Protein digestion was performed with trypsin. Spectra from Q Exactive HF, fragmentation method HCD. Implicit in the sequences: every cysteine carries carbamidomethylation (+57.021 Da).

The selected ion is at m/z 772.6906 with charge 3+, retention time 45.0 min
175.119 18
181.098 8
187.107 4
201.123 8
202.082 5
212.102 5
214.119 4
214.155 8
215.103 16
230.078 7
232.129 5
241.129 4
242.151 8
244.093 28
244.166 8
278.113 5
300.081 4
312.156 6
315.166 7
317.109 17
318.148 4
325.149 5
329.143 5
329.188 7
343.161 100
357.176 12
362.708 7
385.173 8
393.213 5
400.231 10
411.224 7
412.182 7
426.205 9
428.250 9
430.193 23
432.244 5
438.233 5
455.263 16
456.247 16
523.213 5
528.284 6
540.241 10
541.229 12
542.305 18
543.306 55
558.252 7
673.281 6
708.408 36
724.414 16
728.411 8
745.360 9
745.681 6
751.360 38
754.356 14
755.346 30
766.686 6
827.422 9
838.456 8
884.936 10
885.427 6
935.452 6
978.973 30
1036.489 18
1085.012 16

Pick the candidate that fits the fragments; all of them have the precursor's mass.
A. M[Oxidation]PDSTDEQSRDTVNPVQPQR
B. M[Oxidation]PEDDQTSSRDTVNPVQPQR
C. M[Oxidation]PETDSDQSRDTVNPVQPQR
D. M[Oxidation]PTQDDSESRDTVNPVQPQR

Answer: A, M[Oxidation]PDSTDEQSRDTVNPVQPQR.

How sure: high
Explained peaks:
prec-CH4SO(3+) 751.36
y17(2+) 978.97
internal DTVN 430.19
y1 175.12
y18(2+) 1036.49
y6 724.41
y19(2+) 1085.01
y3 400.23
y15(2+) 884.94
y14(2+) 827.42
y7 838.46
b2-CH4SO 181.10
y6(2+) 362.71
internal TVN 315.17
prec-H2O(3+) 766.69
y16(2+) 935.45
y4 528.28